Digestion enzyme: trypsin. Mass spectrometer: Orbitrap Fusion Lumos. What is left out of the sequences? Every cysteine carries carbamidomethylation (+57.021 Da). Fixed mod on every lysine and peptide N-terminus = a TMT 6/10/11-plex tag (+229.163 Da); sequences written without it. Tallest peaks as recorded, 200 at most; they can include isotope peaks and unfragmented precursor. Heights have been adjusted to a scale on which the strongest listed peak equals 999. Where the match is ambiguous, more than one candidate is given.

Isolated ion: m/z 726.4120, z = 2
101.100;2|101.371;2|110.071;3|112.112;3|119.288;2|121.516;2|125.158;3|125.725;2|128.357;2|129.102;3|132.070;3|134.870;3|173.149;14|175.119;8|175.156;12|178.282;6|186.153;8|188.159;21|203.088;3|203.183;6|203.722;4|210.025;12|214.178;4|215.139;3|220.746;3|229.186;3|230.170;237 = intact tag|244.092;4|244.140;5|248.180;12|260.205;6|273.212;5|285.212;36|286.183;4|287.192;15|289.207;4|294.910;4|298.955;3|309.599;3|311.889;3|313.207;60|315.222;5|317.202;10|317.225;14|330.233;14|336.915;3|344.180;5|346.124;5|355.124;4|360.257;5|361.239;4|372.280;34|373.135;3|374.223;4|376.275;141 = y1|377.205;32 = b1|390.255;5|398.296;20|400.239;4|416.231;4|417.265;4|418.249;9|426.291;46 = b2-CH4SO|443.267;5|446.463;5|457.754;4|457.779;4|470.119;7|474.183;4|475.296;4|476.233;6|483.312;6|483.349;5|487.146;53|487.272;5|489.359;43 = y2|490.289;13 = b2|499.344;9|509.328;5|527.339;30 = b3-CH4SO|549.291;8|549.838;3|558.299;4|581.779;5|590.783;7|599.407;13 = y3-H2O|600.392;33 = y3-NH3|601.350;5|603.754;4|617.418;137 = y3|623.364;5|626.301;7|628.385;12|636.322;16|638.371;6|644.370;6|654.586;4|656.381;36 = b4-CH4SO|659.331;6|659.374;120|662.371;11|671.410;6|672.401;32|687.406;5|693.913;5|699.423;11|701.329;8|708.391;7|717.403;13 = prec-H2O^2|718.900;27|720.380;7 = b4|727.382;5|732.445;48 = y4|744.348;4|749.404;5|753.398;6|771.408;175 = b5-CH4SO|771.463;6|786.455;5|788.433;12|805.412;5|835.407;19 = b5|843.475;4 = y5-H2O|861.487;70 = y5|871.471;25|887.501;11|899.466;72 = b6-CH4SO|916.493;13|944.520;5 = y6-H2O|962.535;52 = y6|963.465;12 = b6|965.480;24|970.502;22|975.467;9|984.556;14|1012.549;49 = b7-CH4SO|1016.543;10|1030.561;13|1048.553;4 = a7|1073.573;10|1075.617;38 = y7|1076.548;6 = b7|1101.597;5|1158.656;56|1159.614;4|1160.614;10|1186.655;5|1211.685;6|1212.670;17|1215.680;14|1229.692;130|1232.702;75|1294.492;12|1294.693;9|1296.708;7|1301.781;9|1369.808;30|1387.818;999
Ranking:
  M[Oxidation]LTEDQIK: almost certain
Chemical formula: C57[13C]8H112N12[15N]2O20S | Precursor error: -0.9 ppm | Explained intensity: 35% | Backbone bonds with an ion: 7 of 7 | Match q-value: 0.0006